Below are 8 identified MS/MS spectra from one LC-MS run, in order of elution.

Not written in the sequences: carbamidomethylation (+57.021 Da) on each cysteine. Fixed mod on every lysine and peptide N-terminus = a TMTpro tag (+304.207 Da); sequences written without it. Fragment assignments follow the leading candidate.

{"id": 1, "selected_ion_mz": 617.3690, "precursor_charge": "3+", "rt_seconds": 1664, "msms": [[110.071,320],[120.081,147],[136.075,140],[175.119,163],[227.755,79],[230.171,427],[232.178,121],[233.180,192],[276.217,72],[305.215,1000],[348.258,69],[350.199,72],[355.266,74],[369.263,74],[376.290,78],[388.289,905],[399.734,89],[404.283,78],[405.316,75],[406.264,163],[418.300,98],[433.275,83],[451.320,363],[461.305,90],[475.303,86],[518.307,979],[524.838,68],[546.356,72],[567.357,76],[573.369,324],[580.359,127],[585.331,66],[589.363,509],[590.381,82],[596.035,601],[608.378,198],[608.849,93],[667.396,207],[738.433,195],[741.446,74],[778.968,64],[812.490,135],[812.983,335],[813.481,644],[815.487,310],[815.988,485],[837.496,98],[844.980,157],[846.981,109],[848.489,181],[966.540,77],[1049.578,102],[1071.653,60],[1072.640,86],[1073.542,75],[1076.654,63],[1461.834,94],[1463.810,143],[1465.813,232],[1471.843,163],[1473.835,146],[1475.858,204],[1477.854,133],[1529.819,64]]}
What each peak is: 451.320 y1 | 580.359 y2 | 667.396 y3 | 738.433 y4 | 837.496 y5 | 966.540 y6 | 369.263 b1^2 | 1049.578 y7-CH4SO | 596.035 precursor-CH4SO^3 | 305.215 intact tag
Proposed peptide: KM(ox)EVASEK (90%)
Theoretical neutral mass: 1849.0801 Da; Backbone bonds with an ion: 7 of 7; Measured neutral mass: 1849.085 Da

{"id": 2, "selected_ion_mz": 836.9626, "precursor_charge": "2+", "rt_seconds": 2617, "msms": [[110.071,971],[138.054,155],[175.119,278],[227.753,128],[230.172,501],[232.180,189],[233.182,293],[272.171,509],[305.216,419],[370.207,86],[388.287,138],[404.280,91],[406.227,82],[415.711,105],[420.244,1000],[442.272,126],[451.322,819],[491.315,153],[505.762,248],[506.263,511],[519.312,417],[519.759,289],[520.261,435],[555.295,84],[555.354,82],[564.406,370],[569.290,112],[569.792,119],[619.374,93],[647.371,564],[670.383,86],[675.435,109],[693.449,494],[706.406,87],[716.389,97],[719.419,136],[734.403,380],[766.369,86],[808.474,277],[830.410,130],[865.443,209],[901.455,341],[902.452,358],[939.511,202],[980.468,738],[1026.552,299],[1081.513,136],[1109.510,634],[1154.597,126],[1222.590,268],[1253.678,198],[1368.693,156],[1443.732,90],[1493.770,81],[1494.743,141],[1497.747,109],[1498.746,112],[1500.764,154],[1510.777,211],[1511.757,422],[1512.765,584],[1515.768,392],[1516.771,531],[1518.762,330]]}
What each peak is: 451.322 y1 | 564.406 y2 | 693.449 y3 | 808.474 y4 | 939.511 y5 | 1026.552 y6 | 1154.597 y7 | 1253.678 y8 | 420.244 b1 | 519.312 b2 | 647.371 b3 | 734.403 b4 | 865.443 b5 | 980.468 b6 | 1109.510 b7 | 1222.590 b8 | 675.435 y3-H2O | 569.290 y7-NH3^2 | 716.389 b4-H2O | 491.315 a2 | 619.374 a3 | 706.406 a4 | 1081.513 a7 | 305.216 intact tag | 569.792 y7-NH3^2 isotope
Proposed peptide: DVQSMDELK (90%)
Theoretical neutral mass: 1671.8999 Da; Backbone bonds with an ion: 8 of 8; Measured neutral mass: 1671.911 Da

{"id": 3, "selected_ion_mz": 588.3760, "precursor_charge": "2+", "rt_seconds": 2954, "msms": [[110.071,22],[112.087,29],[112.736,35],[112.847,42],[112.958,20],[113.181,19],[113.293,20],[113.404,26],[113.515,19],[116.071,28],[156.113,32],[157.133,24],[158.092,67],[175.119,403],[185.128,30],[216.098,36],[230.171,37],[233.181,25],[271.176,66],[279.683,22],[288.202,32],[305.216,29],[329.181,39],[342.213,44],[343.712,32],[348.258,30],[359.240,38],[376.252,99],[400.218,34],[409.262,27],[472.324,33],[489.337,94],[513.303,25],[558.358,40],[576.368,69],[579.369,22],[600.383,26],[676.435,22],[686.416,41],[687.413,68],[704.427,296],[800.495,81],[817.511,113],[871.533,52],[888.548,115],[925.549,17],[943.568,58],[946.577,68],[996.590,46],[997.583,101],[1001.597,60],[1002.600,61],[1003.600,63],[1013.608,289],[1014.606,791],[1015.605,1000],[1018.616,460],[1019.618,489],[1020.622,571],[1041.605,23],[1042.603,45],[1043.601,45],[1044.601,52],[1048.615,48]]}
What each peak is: 175.119 y1 | 288.202 y2 | 359.240 y3 | 472.324 y4 | 600.383 y5 | 687.413 y6 | 800.495 y7 | 376.252 b1 | 489.337 b2 | 576.368 b3 | 704.427 b4 | 817.511 b5 | 888.548 b6 | 158.092 y1-NH3 | 271.176 y2-NH3 | 342.213 y3-NH3 | 558.358 b3-H2O | 686.416 b4-H2O | 348.258 a1 | 676.435 a4 | 579.369 precursor-H2O^2 | 329.181 int(LSQ) | 400.218 int(SQLA) | 112.087 imm R-NH3 | 305.216 intact tag
Proposed peptide: ALSQLALR (99%)
Theoretical neutral mass: 1174.7358 Da; Backbone bonds with an ion: 7 of 7; Measured neutral mass: 1174.737 Da

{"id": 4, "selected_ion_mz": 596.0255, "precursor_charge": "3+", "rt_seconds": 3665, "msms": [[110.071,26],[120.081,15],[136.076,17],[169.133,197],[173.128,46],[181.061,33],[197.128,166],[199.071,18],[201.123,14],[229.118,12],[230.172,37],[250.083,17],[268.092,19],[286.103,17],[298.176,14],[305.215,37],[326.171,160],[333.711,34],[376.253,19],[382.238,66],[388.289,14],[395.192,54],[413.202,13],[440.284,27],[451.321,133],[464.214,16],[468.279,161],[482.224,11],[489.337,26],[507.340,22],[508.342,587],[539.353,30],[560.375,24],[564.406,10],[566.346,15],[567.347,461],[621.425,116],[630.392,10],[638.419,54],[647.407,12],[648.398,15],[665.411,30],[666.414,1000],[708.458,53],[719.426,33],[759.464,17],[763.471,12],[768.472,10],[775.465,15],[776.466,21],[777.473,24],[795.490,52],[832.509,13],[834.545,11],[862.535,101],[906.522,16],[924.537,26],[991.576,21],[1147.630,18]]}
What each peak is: 451.321 y1 | 508.342 y2 | 621.425 y3 | 708.458 y4 | 795.490 y5 | 924.537 y6 | 468.279 b1 | 567.347 b2 | 666.414 b3 | 763.471 b4 | 862.535 b5 | 991.576 b6 | 777.473 y5-H2O | 906.522 y6-H2O | 1147.630 b8-H2O | 440.284 a1 | 539.353 a2 | 638.419 a3 | 834.545 a5 | 169.133 int(VP-CO) | 173.128 int(SL-CO) | 197.128 int(VP) | 201.123 int(SL) | 229.118 int(VE) | 326.171 int(PVE) | 413.202 int(PVES) | 136.076 imm Y | 305.215 intact tag
Proposed peptide: YVVPVESSLGK (99%)
Theoretical neutral mass: 1785.0533 Da; Backbone bonds with an ion: 10 of 10; Measured neutral mass: 1785.055 Da

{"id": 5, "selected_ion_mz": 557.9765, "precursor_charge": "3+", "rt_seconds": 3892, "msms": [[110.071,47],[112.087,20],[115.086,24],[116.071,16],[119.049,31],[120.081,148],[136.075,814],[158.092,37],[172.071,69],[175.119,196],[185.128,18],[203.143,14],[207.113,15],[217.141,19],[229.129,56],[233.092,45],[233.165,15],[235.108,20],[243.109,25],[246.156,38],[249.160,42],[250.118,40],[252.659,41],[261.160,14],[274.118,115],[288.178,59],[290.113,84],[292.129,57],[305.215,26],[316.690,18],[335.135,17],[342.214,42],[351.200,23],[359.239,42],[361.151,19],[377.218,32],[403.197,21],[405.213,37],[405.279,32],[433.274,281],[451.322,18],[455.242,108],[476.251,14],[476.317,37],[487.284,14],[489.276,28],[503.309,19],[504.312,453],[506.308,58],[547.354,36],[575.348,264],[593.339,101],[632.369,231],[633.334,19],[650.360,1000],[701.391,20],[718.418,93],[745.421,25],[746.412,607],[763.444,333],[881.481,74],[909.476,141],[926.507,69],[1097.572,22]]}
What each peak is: 175.119 y1 | 246.156 y2 | 359.239 y3 | 506.308 y4 | 593.339 y5 | 650.360 y6 | 763.444 y7 | 926.507 y8 | 1097.572 y10 | 433.274 b1 | 504.312 b2 | 575.348 b3 | 632.369 b4 | 746.412 b5 | 909.476 b6 | 158.092 y1-NH3 | 229.129 y2-NH3 | 342.214 y3-NH3 | 489.276 y4-NH3 | 633.334 y6-NH3 | 455.242 y8-NH3^2 | 487.284 b2-NH3 | 405.279 a1 | 476.317 a2 | 547.354 a3 | 718.418 a5 | 881.481 a6 | 172.071 int(GN) | 185.128 int(LA) | 207.113 int(SF-CO) | 233.165 int(FL-CO) | 235.108 int(SF) | 243.109 int(AGN) | 261.160 int(FL) | 274.118 int(GSF-H2O) | 292.129 int(GSF) | 335.135 int(GNY) | 405.213 int(IGSF) | 112.087 imm R-NH3 | 120.081 imm F | 136.075 imm Y | 305.215 intact tag
Proposed peptide: QAAGNYIGSFLAR (99%)
Theoretical neutral mass: 1670.9065 Da; Backbone bonds with an ion: 12 of 12; Measured neutral mass: 1670.908 Da

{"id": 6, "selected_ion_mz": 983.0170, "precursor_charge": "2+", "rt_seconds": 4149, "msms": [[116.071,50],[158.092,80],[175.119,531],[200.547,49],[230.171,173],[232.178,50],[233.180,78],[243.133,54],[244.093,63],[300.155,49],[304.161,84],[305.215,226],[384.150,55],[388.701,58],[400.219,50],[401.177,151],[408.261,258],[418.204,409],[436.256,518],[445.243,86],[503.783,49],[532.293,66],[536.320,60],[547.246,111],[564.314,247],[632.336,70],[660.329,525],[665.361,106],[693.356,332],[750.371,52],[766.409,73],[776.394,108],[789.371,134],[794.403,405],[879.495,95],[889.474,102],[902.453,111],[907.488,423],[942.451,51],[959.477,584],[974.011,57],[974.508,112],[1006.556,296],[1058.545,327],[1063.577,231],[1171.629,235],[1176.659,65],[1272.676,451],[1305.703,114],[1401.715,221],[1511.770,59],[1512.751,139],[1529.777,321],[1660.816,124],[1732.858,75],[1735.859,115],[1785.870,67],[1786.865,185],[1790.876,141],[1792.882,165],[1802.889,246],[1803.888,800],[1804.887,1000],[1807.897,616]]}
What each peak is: 175.119 y1 | 304.161 y2 | 418.204 y3 | 547.246 y4 | 660.329 y5 | 789.371 y6 | 902.453 y7 | 959.477 y8 | 1058.545 y9 | 1171.629 y10 | 1272.676 y11 | 1401.715 y12 | 1529.777 y13 | 436.256 b1 | 564.314 b2 | 693.356 b3 | 794.403 b4 | 907.488 b5 | 1006.556 b6 | 1063.577 b7 | 1176.659 b8 | 1305.703 b9 | 158.092 y1-NH3 | 401.177 y3-NH3 | 942.451 y8-NH3 | 1511.770 y13-H2O | 1512.751 y13-NH3 | 776.394 b4-H2O | 889.474 b5-H2O | 408.261 a1 | 536.320 a2 | 665.361 a3 | 766.409 a4 | 879.495 a5 | 974.011 precursor-H2O^2 | 974.508 precursor-NH3^2 | 243.133 int(LE) | 244.093 int(EN) | 300.155 int(GLE) | 305.215 intact tag
Proposed peptide: MQETLVGLELENER (99%)
Theoretical neutral mass: 1964.0209 Da; Backbone bonds with an ion: 13 of 13; Measured neutral mass: 1964.019 Da

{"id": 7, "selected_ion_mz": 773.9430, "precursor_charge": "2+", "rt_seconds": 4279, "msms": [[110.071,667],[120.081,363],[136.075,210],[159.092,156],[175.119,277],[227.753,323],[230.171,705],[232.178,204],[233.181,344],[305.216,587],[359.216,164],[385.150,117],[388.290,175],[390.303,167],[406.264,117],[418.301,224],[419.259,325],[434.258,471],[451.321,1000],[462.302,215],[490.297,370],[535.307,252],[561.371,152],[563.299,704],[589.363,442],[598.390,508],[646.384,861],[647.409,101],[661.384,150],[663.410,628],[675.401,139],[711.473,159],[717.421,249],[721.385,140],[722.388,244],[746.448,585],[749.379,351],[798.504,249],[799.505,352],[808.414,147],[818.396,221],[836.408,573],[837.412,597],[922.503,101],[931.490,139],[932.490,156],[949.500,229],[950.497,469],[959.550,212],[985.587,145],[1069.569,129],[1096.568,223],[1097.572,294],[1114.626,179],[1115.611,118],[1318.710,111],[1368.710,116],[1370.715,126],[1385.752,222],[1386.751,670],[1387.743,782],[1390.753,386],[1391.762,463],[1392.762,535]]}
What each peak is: 451.321 y1 | 598.390 y2 | 711.473 y3 | 798.504 y4 | 434.258 b1 | 563.299 b2 | 749.379 b3 | 836.408 b4 | 949.500 b5 | 1096.568 b6 | 818.396 b4-H2O | 931.490 b5-H2O | 406.264 a1 | 535.307 a2 | 721.385 a3 | 808.414 a4 | 120.081 imm F | 159.092 imm W | 305.216 intact tag | 837.412 b4 isotope | 932.490 b5-H2O isotope | 1097.572 b6 isotope
Proposed peptide: EEWSLFK (99%)
Theoretical neutral mass: 1545.8688 Da; Backbone bonds with an ion: 6 of 6; Measured neutral mass: 1545.871 Da

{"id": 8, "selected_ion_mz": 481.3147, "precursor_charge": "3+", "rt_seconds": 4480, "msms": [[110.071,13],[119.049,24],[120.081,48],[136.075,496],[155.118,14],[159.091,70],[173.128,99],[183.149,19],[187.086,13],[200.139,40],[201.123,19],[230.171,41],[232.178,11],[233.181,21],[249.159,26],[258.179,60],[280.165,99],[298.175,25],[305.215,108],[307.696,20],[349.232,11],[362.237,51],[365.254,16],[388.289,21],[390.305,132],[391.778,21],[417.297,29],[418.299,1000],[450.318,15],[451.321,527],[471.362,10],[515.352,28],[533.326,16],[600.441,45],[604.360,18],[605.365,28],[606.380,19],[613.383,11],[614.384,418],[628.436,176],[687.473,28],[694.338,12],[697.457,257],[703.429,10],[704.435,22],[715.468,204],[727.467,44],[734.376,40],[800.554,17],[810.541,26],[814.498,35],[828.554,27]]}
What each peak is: 451.321 y1 | 614.384 y2 | 307.696 y2^2 | 727.467 y3 | 814.498 y4 | 418.299 b1 | 515.352 b2 | 628.436 b3 | 715.468 b4 | 828.554 b5 | 697.457 b4-H2O | 810.541 b5-H2O | 390.305 a1 | 600.441 a3 | 687.473 a4 | 800.554 a5 | 173.128 int(LS-CO) | 201.123 int(LS) | 280.165 int(PLS-H2O) | 298.175 int(PLS) | 136.075 imm Y | 305.215 intact tag
Proposed peptide: LPLSLYK (99%)
Theoretical neutral mass: 1440.9201 Da; Backbone bonds with an ion: 6 of 6; Measured neutral mass: 1440.922 Da

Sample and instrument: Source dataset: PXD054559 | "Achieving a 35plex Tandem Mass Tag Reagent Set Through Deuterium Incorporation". The origin of the sample is Homo sapiens. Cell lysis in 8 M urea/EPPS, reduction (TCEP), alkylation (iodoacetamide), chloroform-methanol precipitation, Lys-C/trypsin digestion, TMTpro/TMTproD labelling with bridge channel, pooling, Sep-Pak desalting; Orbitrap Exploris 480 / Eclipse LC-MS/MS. Conditions of this sample: material: cells. Proteins were digested with trypsin. Acquired with HCD fragmentation.